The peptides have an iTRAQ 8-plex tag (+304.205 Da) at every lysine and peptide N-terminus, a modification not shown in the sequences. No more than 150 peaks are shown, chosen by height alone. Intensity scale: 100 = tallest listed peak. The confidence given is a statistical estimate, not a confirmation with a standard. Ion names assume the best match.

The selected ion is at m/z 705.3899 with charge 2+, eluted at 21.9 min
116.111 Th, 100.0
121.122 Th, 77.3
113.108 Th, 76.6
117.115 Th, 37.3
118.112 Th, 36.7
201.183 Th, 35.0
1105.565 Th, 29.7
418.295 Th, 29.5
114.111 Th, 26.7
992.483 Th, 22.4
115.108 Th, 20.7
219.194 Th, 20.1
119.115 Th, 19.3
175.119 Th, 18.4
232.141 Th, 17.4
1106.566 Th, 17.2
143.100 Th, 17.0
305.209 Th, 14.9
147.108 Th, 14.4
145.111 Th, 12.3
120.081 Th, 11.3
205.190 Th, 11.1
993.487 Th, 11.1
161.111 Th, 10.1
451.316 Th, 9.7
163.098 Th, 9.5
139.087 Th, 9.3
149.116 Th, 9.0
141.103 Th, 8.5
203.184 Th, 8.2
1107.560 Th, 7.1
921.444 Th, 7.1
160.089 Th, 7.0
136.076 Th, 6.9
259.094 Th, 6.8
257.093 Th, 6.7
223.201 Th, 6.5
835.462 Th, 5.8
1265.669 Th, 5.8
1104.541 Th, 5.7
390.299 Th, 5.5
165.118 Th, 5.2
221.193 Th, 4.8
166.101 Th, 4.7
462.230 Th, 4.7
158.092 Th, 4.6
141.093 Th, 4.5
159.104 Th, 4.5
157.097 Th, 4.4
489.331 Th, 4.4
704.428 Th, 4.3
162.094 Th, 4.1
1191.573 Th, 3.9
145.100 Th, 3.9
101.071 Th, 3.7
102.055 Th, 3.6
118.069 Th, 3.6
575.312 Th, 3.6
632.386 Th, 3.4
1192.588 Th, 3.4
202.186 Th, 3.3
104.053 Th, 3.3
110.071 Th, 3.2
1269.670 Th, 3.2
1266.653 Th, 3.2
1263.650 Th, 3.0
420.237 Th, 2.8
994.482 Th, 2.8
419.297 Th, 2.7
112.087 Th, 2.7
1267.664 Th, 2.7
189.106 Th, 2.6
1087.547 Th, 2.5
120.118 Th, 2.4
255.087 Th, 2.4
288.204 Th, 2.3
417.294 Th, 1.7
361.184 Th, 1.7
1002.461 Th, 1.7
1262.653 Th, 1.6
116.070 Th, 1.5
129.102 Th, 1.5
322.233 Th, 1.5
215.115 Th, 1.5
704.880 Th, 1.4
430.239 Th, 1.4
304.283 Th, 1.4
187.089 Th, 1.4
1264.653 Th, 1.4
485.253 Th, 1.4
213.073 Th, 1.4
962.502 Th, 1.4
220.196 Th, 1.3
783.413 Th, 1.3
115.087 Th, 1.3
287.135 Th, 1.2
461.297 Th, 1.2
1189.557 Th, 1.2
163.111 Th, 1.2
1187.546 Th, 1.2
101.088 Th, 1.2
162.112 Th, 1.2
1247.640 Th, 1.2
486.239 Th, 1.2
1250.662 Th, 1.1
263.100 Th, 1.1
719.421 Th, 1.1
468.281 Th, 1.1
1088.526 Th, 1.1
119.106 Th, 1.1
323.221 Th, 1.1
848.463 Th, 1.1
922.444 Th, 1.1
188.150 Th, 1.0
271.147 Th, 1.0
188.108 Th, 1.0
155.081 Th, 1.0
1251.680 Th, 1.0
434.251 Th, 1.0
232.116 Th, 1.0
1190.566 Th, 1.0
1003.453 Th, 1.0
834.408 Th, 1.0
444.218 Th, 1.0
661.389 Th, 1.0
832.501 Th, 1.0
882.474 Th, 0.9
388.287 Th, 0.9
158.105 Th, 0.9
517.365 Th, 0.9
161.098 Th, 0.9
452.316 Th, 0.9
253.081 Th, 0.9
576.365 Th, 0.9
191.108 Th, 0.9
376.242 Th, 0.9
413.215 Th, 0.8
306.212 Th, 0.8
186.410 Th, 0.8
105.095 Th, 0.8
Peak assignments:
* 175.12 = y1+ +R
* 232.14 = y2+ +G
* 361.18 = y3+ +E
* 462.23 = y4+ +T
* 575.31 = y5+ +I
* 834.41 = y7+ +QM
* 921.44 = y8+ +S
* 992.48 = y9+ +A
* 418.30 = b1+ +I
* 489.33 = b2+ +A
* 576.37 = b3+ +S
* 835.46 = b5+ +QM
* 158.09 = y1-NH3+
* 215.12 = y2-NH3+
* 444.22 = y4-H2O+
* 390.30 = a1+
* 287.14 = internal ASQ
* 101.07 = immonium Q
* 102.06 = immonium E
* 104.05 = immonium M
* 112.09 = immonium R-NH3
* 305.21 = intact tag
* 113.11 = tag reporter
* 114.11 = tag reporter
* 115.11 = tag reporter
* 116.11 = tag reporter
* 117.12 = tag reporter
* 118.11 = tag reporter
* 119.11 = tag reporter
* 119.12 = tag reporter
* 120.12 = tag reporter
* 121.12 = tag reporter
* 306.21 = intact tag isotope
* 419.30 = b1+ isotope
* 922.44 = y8+ isotope
* 993.49 = y9+ isotope
* 994.48 = y9+ 2nd isotope
Suggested sequence: IASQMITEGR (confidence 99%)
Molecular formula: C52[13C]7H104N17[15N]O19S
Theoretical neutral mass: 1408.7651 Da
Cleavages seen: 8 of 9
Observed mass: 1408.765 Da

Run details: Taxon: Acanthochromis polyacanthus. Sample details: material: whole brain; time: juvenile, 5 weeks old; extract: protein, tryptic peptides, SCX fractionated; mixed channels: control and elevated CO2 (short-term, long-term, inter-generational) for sensitive and tolerant parental phenotypes. Proteins were digested with trypsin. Spectrometer: Q Exactive HF.